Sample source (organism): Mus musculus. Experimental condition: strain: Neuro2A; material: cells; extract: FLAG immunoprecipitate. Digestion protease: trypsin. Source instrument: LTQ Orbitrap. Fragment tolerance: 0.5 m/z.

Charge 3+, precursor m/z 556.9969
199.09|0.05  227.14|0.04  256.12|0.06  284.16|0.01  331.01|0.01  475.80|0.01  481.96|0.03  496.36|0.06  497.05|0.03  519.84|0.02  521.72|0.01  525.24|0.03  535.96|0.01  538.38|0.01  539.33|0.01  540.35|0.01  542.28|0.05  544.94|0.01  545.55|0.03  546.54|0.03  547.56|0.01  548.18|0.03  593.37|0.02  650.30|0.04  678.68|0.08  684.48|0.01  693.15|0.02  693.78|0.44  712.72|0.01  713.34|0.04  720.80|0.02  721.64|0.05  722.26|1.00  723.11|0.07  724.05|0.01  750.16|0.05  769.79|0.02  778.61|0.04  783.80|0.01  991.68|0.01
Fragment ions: 496.36 (y9^2) | 722.26 (y13^2) | 778.61 (y14^2) | 227.14 (b2) | 199.09 (a2)
Best candidate: LISGIH(+57.02)PPPQKLPSK (less likely)